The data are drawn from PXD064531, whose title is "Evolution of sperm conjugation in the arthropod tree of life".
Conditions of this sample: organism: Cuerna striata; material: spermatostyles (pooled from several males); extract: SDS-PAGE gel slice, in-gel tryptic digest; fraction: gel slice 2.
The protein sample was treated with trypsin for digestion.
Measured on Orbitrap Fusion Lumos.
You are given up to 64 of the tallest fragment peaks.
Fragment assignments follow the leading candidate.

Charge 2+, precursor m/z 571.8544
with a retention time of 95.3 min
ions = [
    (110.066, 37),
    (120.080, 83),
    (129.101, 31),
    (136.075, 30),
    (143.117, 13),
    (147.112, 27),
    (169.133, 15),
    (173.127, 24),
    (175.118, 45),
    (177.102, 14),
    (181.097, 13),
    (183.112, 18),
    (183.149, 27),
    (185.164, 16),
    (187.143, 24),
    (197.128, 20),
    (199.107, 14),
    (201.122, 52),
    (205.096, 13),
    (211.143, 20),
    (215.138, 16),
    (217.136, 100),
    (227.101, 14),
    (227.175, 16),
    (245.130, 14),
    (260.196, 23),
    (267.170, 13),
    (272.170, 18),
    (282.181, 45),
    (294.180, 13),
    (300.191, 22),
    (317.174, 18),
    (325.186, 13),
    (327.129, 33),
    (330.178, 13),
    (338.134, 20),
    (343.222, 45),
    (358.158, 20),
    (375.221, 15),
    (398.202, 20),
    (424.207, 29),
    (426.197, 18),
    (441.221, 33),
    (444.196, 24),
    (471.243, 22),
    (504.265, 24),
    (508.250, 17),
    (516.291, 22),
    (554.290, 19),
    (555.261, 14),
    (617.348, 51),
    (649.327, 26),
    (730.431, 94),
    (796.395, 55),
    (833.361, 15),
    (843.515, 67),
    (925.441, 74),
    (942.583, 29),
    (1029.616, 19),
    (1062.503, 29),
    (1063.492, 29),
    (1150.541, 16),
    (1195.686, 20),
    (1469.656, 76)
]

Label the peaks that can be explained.
147.112 (y1+), 260.196 (y2+), 375.221 (y3+), 504.265 (y4+), 617.348 (y5+), 730.431 (y6+), 843.515 (y7+), 942.583 (y8+), 1029.616 (y9+), 201.122 (b2+), 300.191 (b3+), 129.101 (y1-H2O+), 183.112 (b2-H2O+), 282.181 (b3-H2O+), 173.127 (a2+), 358.158 (int(LED)), 471.243 (int(ILED))

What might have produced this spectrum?
LSVIILEDLK (high, 99%)

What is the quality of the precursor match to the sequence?
By calculation the m/z is 571.8552, which means an error of -1.4 ppm.

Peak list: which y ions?
y1, y2, y3, y4, y5, y6, y7, y8 and y9.

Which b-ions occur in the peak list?
b2 and b3.

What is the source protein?
CHK kinase-like domain-containing protein (g.17641, A0A1B6GPN4, Cuerna arida), residues 120 to 129.